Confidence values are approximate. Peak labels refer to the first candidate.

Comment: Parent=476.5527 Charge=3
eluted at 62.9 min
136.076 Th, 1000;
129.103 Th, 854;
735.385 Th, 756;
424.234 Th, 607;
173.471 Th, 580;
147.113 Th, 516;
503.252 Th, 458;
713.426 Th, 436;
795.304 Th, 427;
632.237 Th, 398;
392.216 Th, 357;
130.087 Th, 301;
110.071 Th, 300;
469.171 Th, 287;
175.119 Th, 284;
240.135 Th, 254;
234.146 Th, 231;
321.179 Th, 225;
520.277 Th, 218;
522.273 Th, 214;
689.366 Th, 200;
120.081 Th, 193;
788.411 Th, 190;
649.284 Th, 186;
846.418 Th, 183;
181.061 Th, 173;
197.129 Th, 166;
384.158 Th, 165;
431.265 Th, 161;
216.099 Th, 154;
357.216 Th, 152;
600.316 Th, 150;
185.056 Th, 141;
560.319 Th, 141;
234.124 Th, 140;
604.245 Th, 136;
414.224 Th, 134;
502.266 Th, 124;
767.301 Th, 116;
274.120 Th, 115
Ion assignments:
H immonium 110.071
y1-H2O 129.103
y1-NH3 130.087
Y immonium 136.076
y1 147.113
y2 234.146
y3 321.179
y4 392.216
b4 469.171
y5-H2O 502.266
y5-NH3 503.252
y5 520.277
a5 604.245
b5 632.237
a6 767.301
b6 795.304
Rank 1: DDTHYYIQASSK 99%
Formula: C62H90N16O23 | Mass error: -0.1 ppm | Bonds covered: 8 of 11 | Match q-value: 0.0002 | Organism: Homo sapiens | Precursor neutral mass: 1426.636 Da | Stretches of unproven order: D1-H4

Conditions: Sampled organism(s): Homo sapiens. The sample: material: immortalized podocytes, streptavidin pulldown; treatment: BioID bait Rac1; genotype: wild type. The sample was digested using trypsin. Instrument | Orbitrap Fusion.